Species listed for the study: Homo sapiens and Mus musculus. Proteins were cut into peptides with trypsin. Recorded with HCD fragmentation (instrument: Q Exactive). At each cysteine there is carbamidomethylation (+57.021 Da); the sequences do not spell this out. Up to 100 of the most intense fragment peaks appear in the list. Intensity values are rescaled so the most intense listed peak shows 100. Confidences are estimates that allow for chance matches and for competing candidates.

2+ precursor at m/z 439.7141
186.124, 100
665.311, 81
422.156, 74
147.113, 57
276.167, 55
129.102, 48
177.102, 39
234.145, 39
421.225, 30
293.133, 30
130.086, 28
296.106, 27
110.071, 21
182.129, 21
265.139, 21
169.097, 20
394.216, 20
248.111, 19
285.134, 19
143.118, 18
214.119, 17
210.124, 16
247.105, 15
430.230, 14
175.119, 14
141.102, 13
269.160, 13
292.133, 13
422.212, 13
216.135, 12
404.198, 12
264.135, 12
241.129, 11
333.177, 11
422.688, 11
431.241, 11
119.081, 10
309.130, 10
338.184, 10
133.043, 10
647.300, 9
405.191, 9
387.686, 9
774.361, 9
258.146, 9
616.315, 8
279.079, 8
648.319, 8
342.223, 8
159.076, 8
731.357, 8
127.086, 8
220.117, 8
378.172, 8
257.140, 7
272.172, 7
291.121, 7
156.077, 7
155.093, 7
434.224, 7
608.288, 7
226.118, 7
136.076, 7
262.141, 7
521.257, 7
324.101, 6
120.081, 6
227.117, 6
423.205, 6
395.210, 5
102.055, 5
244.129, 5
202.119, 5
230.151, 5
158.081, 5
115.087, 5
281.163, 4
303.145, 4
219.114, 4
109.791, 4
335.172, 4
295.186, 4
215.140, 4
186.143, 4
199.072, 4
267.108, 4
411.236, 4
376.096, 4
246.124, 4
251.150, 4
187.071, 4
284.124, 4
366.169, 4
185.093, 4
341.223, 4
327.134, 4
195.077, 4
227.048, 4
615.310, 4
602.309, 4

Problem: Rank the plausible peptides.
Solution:
1. NVGSSTGEK | confident

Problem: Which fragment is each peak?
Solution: Imm-E 102.055; y1-18 129.102; y1-17 130.086; y1 147.113; a2 186.124; b2 214.119; int VGS-18 226.118; int VGS 244.129; y2-18 258.146; y3 333.177; y4 434.224; y5 521.257; y6 608.288; y7-18 647.300; y7 665.311

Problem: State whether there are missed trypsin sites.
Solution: None present.

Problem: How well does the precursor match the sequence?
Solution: Since the calculated m/z is 439.7143, the error works out to -0.5 ppm.

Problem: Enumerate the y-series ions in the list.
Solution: y1, y3, y4, y5, y6 and y7.

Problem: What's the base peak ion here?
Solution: m/z 186.124 is identified as a2, representing the first 2 residues (NV), charge 1+, minus CO.